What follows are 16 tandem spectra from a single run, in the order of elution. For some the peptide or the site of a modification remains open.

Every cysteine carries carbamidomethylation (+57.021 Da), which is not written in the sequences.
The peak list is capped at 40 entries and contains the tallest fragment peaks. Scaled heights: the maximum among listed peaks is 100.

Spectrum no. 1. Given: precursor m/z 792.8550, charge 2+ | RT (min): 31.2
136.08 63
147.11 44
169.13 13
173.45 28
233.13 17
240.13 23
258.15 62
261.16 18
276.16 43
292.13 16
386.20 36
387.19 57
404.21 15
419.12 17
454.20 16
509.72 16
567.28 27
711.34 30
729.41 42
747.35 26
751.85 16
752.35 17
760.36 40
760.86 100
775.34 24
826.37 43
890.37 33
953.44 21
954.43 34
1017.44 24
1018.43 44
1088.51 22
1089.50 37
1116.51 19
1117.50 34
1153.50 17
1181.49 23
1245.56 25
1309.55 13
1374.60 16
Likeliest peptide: M[+15.9949]LNREDN[+0.9840]QYQEK
Probability correct: 95%
Annotated peaks: immonium Y = 136.08 | y1 = 147.11 | a2 = 233.13 | y2-H2O = 258.15 | y2 = 276.16 | internal-QY = 292.13 | y3-H2O = 386.20 | y3-NH3 = 387.19 | y3 = 404.21 | b8(2+) = 509.72 | y4 = 567.28 | b6-CH4SO = 711.34 | a6 = 747.35 | precursor-CH4SO(2+) = 760.86 | b6 = 775.34 | b7-CH4SO = 826.37 | b7 = 890.37 | b8-CH4SO = 954.43 | b8 = 1018.43 | b9-CH4SO = 1117.50 | a9 = 1153.50 | b9 = 1181.49 | b10-CH4SO = 1245.56 | b10 = 1309.55 | b11-CH4SO = 1374.60

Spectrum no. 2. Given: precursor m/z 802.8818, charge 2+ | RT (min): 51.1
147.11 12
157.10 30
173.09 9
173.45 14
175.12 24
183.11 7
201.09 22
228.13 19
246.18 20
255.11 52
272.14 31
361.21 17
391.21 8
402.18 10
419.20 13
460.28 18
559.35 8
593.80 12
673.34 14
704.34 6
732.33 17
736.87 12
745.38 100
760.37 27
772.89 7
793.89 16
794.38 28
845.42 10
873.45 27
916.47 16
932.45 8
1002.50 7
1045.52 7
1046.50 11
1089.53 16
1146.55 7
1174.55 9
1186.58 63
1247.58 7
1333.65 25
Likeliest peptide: GVAESDEN[+0.9840]GNAVVDVK selected as M+1
Probability correct: 75%
Other contenders: GVAESDENGN[+0.9840]AVVDVK selected as M+1, 15%
Annotated peaks under the best match: y1 = 147.11 | b2 = 157.10 | b3 = 228.13 | y2 = 246.18 | y3 = 361.21 | y4 = 460.28 | y5 = 559.35 | y9 = 916.47 | y10 = 1045.52 | y12 = 1247.58

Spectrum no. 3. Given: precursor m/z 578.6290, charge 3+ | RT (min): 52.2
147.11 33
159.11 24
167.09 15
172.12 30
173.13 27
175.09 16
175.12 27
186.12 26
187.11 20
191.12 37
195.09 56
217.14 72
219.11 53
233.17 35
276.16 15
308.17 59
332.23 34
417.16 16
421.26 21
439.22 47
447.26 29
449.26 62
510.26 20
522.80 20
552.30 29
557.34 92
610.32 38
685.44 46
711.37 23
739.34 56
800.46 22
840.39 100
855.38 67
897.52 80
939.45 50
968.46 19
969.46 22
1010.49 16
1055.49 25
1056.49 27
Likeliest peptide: MIGHILENNTYDGKK selected as M+1
Probability correct: 99%
Annotated peaks: y1 = 147.11 | a2 = 217.14 | internal-IGH = 308.17 | y3 = 332.23 | internal-IGHI = 421.26 | b4 = 439.22 | y4 = 447.26 | b5 = 552.30 | y5 = 610.32 | y6 = 711.37 | y8 = 939.45

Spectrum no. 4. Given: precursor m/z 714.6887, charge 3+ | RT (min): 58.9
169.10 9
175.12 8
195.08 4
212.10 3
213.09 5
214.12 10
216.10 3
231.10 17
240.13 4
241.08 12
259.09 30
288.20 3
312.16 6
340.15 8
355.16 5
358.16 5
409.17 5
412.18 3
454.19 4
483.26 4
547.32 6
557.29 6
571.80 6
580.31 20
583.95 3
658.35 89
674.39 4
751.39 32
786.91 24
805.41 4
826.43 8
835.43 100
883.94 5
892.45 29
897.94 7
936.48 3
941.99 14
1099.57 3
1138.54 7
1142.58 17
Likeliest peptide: KGDVENGTTVSDFDKEEIR selected as M+3
Probability correct: 70%
Other contenders: KGDVEN[+0.9840]GTTVSDFDKEEIR selected as M+2, 10%; none of these, 20%
Annotated peaks under the best match: b2-NH3 = 169.10 | y1 = 175.12 | y2 = 288.20 | y5 = 674.39 | y7 = 936.48 | y9 = 1138.54

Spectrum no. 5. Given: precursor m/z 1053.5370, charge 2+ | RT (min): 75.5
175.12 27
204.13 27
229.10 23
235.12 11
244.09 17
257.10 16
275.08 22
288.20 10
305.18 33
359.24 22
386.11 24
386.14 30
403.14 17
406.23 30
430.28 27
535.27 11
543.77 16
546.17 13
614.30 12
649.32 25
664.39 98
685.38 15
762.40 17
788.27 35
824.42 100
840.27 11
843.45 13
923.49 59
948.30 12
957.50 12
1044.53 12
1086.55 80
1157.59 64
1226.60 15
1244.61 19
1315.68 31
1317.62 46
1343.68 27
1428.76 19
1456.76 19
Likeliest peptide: RNIGMLSANEASVINETTGK selected as M+1
Probability correct: 99%
Annotated peaks: y2 = 204.13 | y3 = 305.18 | y4 = 406.23 | y5 = 535.27 | b10(2+) = 543.77 | y6 = 649.32 | b6 = 685.38 | y7 = 762.40 | b8 = 843.45 | b9 = 957.50 | precursor-NH3(2+) = 1044.53 | b12-H2O = 1226.60 | b12 = 1244.61 | a13 = 1315.68 | b13 = 1343.68 | a14 = 1428.76 | b14 = 1456.76

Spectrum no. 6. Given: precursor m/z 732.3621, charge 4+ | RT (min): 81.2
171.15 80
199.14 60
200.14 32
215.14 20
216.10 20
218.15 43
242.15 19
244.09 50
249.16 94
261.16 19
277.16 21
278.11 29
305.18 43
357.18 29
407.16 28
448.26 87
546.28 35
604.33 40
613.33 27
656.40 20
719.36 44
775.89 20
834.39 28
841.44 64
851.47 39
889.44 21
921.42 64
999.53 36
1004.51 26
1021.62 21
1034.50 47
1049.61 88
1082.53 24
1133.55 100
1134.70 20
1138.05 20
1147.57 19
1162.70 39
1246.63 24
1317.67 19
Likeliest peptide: IYNELEEEKIDVMLDDRDEKPGFK selected as M+1
Probability correct: 25%
Other contenders: IYN[+0.9840]ELQEEKIDVMLDDRDEKPGFK selected as M+1, 20%; IYNELQEEKIDVMLDDRDEKPGFK selected as M+2, 10%; IYNELQ[+0.9840]EEKIDVMLDDRDEKPGFK selected as M+1, 5%; none of these, 40%
Annotated peaks under the best match: a2 = 249.16 | b2 = 277.16 | y4 = 448.26 | y9(2+) = 546.28 | y15(2+) = 889.44 | y18(2+) = 1082.53 | y19-H2O(2+) = 1138.05

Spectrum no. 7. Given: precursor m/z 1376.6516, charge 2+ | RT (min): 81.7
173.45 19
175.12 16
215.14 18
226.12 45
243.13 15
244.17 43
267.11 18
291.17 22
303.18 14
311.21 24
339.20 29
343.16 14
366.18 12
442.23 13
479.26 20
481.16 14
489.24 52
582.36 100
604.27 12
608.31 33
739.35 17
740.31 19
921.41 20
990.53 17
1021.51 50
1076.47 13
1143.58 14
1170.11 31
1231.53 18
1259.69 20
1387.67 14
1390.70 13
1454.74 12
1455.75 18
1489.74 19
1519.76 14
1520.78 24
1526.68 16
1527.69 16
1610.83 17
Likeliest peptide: SDYDESGINLHTCPICLGHPGALPK selected as M+1
Probability correct: 60%
Other contenders: none of these, 40%
Annotated peaks: internal-PGA = 226.12 | y2 = 244.17 | internal-PGAL = 339.20 | b4 = 481.16 | y6 = 582.36 | y18-H2O(2+) = 990.53 | b11 = 1231.53 | y12 = 1259.69 | y14 = 1520.78

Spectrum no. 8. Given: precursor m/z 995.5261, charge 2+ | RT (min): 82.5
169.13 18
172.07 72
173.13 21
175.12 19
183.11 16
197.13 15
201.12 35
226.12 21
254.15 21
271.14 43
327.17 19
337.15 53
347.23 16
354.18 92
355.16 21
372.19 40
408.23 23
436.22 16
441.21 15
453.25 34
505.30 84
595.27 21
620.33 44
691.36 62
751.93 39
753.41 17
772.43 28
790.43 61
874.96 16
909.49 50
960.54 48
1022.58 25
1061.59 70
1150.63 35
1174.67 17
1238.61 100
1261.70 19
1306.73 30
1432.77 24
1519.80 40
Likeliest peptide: GNVTVSGNSITGIVAN[+0.9840]GTTVK
Probability correct: 99%
Annotated peaks: b2 = 172.07 | internal-VT-CO = 173.13 | internal-VT-H2O = 183.11 | internal-VT = 201.12 | b3 = 271.14 | y3 = 347.23 | b4-H2O = 354.18 | b4-NH3 = 355.16 | b4 = 372.19 | b5-H2O = 453.25 | y5 = 505.30 | y6 = 620.33 | y7 = 691.36 | y8 = 790.43 | y10 = 960.54 | y11 = 1061.59 | y12 = 1174.67 | y13 = 1261.70 | y15 = 1432.77 | y16 = 1519.80

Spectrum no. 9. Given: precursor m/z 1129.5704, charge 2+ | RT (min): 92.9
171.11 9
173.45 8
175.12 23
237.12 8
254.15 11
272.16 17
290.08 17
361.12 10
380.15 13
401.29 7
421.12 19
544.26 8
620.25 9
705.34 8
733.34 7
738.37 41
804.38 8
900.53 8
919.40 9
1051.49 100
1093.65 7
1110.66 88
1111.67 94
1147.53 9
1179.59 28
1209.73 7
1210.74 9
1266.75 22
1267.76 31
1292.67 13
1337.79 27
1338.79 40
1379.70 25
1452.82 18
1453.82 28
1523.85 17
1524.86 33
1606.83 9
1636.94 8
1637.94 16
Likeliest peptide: GLTYDTGGLSLKPTDSMLTMR selected as M+1
Probability correct: 90%
Annotated peaks: b2 = 171.11 | y1 = 175.12 | b3-H2O = 254.15 | b3 = 272.16 | internal-TYD = 380.15 | y6 = 738.37 | y9 = 1051.49 | y10 = 1179.59 | y11 = 1292.67 | y12 = 1379.70 | y15 = 1606.83

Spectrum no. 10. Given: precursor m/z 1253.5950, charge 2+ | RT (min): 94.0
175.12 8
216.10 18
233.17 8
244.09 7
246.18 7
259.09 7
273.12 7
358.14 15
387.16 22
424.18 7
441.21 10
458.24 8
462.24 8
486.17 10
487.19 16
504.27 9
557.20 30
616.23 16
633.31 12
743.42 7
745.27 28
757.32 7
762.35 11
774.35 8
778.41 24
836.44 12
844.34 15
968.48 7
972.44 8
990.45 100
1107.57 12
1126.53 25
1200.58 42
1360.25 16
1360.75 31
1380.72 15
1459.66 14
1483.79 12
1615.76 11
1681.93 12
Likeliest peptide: NTNGVTGFVGVGSDPIPMEEEEVK selected as M+1
Probability correct: 90%
Annotated peaks: b2 = 216.10 | y2 = 246.18 | internal-EE = 259.09 | internal-TNG = 273.12 | internal-PME = 358.14 | b4 = 387.16 | internal-PMEE = 487.19 | y4 = 504.27 | internal-PMEEE = 616.23 | y5 = 633.31 | internal-PMEEEE = 745.27 | y6 = 762.35 | b8-NH3 = 774.35 | y8-H2O = 972.44 | y8 = 990.45 | y10 = 1200.58 | y13 = 1459.66 | y15 = 1615.76

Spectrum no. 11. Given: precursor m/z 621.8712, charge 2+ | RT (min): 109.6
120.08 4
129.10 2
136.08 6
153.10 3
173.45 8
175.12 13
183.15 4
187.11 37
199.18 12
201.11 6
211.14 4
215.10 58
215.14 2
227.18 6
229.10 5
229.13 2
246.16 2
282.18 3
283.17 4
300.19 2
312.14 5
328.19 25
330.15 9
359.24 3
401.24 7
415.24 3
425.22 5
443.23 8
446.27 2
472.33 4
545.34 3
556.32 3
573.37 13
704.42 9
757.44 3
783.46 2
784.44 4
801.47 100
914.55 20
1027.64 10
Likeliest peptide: DVILPMTIIAR selected as M+1
Probability correct: 99%
Annotated peaks: y1 = 175.12 | internal-LP-CO = 183.15 | a2 = 187.11 | internal-IL-CO = 199.18 | internal-PM-CO = 201.11 | internal-LP = 211.14 | b2 = 215.10 | internal-TI = 215.14 | internal-IL = 227.18 | internal-PM = 229.10 | y2-NH3 = 229.13 | y2 = 246.16 | a3 = 300.19 | internal-PMT-H2O = 312.14 | b3 = 328.19 | internal-PMT = 330.15 | y3 = 359.24 | y7(2+) = 401.24 | internal-LPMT = 443.23 | y4 = 472.33 | internal-PMTII = 556.32 | y5 = 573.37 | y6 = 704.42 | y7-H2O = 783.46 | y7-NH3 = 784.44 | y7 = 801.47 | y8 = 914.55 | y9 = 1027.64

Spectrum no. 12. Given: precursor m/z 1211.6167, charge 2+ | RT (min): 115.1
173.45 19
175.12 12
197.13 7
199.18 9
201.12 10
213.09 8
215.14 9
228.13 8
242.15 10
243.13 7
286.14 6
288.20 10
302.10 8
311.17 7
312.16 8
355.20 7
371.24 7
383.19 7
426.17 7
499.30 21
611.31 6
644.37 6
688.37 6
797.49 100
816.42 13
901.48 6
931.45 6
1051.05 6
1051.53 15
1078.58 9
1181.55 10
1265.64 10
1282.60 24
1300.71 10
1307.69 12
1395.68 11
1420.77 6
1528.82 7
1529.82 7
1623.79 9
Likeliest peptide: LQSYN[+0.9840]GMVDISSTLDPGIIELR
Probability correct: 75%
Other contenders: LQSYNGMVDISSTLDPGIIELR selected as M+1, 10%
Annotated peaks under the best match: y1 = 175.12 | b2 = 242.15 | y2 = 288.20 | b3-H2O = 311.17 | b3-NH3 = 312.16 | internal-LDPG = 383.19 | y7 = 797.49 | y12 = 1300.71 | y14 = 1528.82 | y14+i = 1529.82

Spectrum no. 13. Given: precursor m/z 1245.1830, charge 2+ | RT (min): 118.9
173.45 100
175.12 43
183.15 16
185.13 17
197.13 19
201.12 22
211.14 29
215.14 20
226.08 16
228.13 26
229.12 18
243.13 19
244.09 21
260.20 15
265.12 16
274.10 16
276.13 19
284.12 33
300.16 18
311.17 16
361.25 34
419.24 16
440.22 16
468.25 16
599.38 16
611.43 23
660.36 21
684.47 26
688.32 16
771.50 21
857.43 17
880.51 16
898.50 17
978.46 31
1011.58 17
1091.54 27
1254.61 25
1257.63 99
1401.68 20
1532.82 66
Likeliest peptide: LSDKEDLDTINVNFISPLILTK selected as M+1
Probability correct: 60%
Other contenders: none of these, 40%
Annotated peaks: b2 = 201.12 | y3 = 361.25 | y6 = 684.47 | b6 = 688.32 | y7 = 771.50

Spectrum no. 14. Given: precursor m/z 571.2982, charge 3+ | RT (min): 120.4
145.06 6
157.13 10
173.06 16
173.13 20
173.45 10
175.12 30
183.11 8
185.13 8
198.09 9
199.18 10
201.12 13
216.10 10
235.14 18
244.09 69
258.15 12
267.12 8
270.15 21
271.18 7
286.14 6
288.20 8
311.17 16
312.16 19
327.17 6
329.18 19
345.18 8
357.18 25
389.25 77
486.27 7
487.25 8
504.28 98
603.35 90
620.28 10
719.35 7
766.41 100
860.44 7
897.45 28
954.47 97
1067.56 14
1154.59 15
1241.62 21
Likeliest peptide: GDALISSLGMYVDTLR selected as M+1
Probability correct: 99%
Annotated peaks: a2 = 145.06 | internal-AL-CO = 157.13 | b2 = 173.06 | internal-IS-CO = 173.13 | y1 = 175.12 | internal-IS-H2O = 183.11 | internal-AL = 185.13 | internal-IS = 201.12 | a3 = 216.10 | b3 = 244.09 | internal-SLG = 258.15 | y2-NH3 = 271.18 | y2 = 288.20 | a4 = 329.18 | internal-SSLG = 345.18 | b4 = 357.18 | y3 = 389.25 | y4-H2O = 486.27 | y4-NH3 = 487.25 | y4 = 504.28 | y5 = 603.35 | y6 = 766.41 | y7 = 897.45 | y8 = 954.47 | y9 = 1067.56 | y10 = 1154.59 | y11 = 1241.62

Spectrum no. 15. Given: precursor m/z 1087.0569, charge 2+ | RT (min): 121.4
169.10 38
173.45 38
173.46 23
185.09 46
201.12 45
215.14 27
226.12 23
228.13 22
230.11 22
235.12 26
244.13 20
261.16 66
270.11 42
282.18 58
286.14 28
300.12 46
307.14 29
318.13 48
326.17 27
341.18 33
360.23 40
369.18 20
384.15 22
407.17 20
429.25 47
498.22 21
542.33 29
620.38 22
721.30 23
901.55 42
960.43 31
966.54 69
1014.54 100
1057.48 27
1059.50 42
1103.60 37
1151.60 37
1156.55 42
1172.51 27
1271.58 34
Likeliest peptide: DPHGDYSMIGVVPAIFIVNK selected as M+1
Probability correct: 85%
Other contenders: none of these, 15%
Annotated peaks: a2 = 185.09 | y2-NH3 = 244.13 | y2 = 261.16 | internal-PAI = 282.18 | y3 = 360.23 | b4 = 407.17 | internal-PAIF = 429.25 | internal-PAIFI = 542.33 | y5 = 620.38 | y8 = 901.55 | b11 = 1172.51 | b12 = 1271.58

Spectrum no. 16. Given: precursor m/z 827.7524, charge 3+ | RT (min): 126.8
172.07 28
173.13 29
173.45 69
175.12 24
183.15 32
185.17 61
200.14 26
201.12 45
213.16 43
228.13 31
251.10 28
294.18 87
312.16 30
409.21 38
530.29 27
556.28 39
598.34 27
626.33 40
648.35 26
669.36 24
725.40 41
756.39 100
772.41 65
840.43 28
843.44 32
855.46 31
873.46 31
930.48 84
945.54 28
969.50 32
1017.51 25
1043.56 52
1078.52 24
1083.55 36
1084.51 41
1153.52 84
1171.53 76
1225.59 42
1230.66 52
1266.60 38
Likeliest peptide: LVEFHVDEDSILNNVSLFDFK selected as M+1
Probability correct: 99%
Annotated peaks: internal-SI-CO = 173.13 | a2 = 185.17 | internal-LN-CO = 200.14 | internal-SI = 201.12 | b2 = 213.16 | internal-LN = 228.13 | y2 = 294.18 | y3 = 409.21 | y4 = 556.28 | a5 = 598.34 | b5 = 626.33 | y5 = 669.36 | b6 = 725.40 | y6 = 756.39 | b7 = 840.43 | y7 = 855.46 | y9 = 1083.55 | b10-H2O = 1153.52 | b10 = 1171.53 | b11-H2O = 1266.60

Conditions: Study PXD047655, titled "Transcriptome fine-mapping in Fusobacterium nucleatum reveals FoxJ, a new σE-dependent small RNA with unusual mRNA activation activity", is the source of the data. The sample is from Fusobacterium nucleatum subsp. nucleatum ATCC 23726. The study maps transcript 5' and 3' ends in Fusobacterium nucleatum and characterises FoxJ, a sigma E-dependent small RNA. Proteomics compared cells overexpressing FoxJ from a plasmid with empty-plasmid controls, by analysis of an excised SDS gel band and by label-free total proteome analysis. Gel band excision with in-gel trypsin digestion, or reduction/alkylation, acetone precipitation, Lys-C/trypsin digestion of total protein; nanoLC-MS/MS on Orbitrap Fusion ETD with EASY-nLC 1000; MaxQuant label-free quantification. The sample: strain: ATCC 23726; material: cells; genome: NZ_CP028109.1. Protease used: trypsin. Note that the data were acquired on Orbitrap Fusion with HCD fragmentation.